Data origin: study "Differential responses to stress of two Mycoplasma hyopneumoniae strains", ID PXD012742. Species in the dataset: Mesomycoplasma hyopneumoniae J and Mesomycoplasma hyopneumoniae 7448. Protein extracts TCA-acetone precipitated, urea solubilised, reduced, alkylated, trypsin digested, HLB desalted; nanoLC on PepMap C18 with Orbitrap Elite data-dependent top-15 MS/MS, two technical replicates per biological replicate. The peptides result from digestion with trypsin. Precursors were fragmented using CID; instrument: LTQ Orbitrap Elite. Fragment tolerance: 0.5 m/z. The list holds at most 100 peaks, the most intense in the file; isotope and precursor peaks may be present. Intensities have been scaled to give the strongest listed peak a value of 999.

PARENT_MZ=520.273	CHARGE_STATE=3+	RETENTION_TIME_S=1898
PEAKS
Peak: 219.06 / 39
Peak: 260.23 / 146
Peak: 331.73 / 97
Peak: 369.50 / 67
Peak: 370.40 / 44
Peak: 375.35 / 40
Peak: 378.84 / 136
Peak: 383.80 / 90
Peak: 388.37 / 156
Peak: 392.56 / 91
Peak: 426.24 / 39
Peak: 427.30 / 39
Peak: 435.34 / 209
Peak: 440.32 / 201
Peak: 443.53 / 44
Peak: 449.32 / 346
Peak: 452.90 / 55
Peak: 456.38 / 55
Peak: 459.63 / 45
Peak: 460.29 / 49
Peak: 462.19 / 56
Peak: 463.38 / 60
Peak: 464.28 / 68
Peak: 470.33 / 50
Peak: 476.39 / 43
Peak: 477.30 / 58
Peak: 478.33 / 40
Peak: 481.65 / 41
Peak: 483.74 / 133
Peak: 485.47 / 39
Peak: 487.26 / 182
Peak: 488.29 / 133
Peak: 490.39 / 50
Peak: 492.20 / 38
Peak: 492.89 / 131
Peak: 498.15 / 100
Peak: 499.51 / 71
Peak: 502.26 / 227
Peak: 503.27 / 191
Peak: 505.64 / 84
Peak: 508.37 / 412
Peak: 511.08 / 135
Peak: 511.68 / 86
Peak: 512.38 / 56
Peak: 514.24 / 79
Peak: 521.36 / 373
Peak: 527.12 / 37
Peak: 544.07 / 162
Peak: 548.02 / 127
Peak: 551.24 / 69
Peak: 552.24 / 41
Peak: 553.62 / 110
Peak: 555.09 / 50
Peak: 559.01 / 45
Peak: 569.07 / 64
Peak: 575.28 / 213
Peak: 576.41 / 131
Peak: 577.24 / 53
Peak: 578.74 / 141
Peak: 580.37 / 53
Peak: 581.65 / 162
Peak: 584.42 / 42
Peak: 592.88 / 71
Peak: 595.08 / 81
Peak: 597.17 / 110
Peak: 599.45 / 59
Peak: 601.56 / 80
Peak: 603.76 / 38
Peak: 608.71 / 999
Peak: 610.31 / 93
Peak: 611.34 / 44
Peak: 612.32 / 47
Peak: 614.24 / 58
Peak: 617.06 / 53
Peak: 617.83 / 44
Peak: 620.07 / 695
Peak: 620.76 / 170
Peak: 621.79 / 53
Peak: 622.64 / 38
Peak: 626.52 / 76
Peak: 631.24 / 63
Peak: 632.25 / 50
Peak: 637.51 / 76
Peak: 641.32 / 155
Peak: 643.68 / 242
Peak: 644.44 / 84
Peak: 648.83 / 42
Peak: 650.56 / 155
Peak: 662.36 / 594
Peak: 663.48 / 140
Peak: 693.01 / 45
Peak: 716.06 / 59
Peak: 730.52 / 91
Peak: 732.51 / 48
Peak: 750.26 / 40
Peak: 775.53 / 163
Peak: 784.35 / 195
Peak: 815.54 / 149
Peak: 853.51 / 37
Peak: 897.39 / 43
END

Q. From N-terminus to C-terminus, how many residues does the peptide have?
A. It contains 13 residues.

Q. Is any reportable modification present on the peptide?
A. No, there is none to report.

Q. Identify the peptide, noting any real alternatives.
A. YKDETFLSSIDLK (prob. 99%)

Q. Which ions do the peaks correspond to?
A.
662.36: y6
449.32: b7²⁺
575.28: y5
440.32: b7-H2O²⁺
784.35: b6
775.53: y7
388.37: y7²⁺
641.32: b11-H2O²⁺
650.56: b11²⁺
260.23: y2
663.48: y6 isotope
483.74: b8-H2O²⁺
488.29: y4
492.89: b8²⁺
331.73: y6²⁺
383.80: b6-H2O²⁺
470.33: y4-H2O
897.39: b7